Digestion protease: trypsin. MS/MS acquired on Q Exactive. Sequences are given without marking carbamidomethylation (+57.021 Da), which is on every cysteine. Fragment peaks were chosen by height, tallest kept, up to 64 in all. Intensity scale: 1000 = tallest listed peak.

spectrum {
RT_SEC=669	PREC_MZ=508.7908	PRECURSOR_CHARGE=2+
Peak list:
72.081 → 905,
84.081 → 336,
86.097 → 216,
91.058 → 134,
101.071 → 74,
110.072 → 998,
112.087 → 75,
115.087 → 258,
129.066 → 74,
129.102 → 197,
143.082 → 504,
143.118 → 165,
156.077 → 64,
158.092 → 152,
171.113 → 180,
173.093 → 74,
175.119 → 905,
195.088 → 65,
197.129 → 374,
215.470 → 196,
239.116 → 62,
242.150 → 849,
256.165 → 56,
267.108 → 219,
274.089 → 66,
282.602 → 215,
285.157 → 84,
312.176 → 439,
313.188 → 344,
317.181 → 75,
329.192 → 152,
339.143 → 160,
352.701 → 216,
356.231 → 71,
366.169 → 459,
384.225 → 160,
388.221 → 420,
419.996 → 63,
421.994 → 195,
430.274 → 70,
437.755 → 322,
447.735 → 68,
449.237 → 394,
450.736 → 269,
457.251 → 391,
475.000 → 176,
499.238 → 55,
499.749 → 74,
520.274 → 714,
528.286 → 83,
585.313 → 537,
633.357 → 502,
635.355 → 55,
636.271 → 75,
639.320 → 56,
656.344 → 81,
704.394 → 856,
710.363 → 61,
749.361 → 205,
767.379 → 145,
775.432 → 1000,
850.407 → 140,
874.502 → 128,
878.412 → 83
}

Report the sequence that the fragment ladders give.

The uncharged mass of the precursor at m/z 508.7908 (2+) is 1015.567 Da.

y ladder, read from the C-terminal end, beginning with water plus a proton (19.018):
y1 175.119: +156.101 = R
y2 312.176: +137.057 = H
y3 449.237: +137.061 = H
y4 520.274: +71.037 = A
y5 633.357: +113.083 = L/I
y6 704.394: +71.037 = A
y7 775.432: +71.038 = A
y8 874.502: +99.070 = V
The last y ion falls 142.07 short of MH+, which corresponds to possibly A + A

b ions read from the N-terminal end; the starting point is a proton (1.007):
b2 143.082: +142.075 = possibly A + A
b3 242.150: +99.068 = V
b4 313.188: +71.038 = A
b5 384.225: +71.037 = A

Partial sequence: <142.075>VAALAHHR. Read L as L or I.

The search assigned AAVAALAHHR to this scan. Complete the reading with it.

Gap 142.075 -> AA (142.074)
Calculated mass 1015.568 Da; observed 1015.567 Da.

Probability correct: 99%
Annotated peaks: 72.08 immonium V, 86.10 immonium L/I, 110.07 immonium H, 112.09 immonium R-NH3, 115.09 a2+, 143.08 b2+, 143.12 internal-AV-CO, 158.09 y1-NH3+, 171.11 internal-AV, 175.12 y1+, 242.15 b3+, 256.17 internal-AAL, 312.18 y2+, 313.19 b4+, 317.18 y5++, 352.70 y6++, 356.23 a5+, 384.23 b5+, 388.22 y7++, 437.76 y8++, 449.24 y3+, 520.27 y4+, 633.36 y5+, 704.39 y6+, 775.43 y7+, 874.50 y8+